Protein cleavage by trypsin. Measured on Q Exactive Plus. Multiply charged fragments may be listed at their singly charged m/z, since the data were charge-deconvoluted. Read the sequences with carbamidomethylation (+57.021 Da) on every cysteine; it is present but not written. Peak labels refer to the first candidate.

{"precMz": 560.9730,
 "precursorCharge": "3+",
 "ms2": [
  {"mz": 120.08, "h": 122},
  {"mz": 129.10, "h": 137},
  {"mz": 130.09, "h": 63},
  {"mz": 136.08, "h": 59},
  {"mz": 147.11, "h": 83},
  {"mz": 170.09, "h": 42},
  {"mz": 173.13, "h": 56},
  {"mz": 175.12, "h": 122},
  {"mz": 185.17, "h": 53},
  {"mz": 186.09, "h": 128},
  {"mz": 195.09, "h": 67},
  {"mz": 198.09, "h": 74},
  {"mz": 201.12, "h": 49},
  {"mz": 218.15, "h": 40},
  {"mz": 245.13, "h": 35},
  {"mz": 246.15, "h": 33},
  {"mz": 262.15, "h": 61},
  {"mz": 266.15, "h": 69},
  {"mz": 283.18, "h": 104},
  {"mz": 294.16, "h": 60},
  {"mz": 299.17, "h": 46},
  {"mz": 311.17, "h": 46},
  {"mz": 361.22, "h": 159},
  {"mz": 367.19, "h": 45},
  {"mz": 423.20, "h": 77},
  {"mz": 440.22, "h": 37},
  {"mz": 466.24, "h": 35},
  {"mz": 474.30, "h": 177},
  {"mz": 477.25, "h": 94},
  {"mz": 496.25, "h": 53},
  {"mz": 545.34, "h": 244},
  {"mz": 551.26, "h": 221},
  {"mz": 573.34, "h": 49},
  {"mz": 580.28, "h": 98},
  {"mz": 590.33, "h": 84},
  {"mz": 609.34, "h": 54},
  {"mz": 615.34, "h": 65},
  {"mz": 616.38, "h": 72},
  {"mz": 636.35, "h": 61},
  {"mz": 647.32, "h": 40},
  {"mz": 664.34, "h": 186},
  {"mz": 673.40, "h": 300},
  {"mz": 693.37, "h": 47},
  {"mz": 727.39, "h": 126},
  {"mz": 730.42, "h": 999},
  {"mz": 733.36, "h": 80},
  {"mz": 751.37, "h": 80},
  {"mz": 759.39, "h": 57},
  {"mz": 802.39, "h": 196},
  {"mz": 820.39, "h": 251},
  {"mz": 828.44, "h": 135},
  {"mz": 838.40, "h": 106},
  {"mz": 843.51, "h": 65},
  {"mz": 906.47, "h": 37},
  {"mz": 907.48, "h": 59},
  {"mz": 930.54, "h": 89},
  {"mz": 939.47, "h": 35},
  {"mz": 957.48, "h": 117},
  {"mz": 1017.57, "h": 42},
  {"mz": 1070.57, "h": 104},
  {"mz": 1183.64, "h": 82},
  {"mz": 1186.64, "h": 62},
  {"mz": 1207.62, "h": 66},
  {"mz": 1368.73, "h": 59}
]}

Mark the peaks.
* 175.12 = y1 +R
* 262.15 = y2 +S
* 361.22 = y3 +V
* 474.30 = y4 +L
* 545.34 = y5 +A
* 616.38 = y6 +A
* 673.40 = y7 +G
* 730.42 = y8 +G
* 843.51 = y9 +L
* 930.54 = y10 +S
* 1017.57 = y11 +S
* 195.09 = b2 +GH
* 294.16 = b3 +V
* 423.20 = b4 +E
* 551.26 = b5 +Q
* 664.34 = b6 +L
* 751.37 = b7 +S
* 838.40 = b8 +S
* 1207.62 = b13
* 245.13 = y2-NH3
* 733.36 = b7-H2O
* 367.19 = b7-H2O^2
* 820.39 = b8-H2O
* 636.35 = a6
* 173.13 = int(LS-CO)
* 186.09 = int(GGA)
* 201.12 = int(LS)
* 299.17 = int(LGGA)

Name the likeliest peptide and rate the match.
GHVEQLSSLGGAALVSR [99%]

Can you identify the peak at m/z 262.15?
m/z 262.15 is due to y2, that is, the last 2 residues (SR), charge 1+.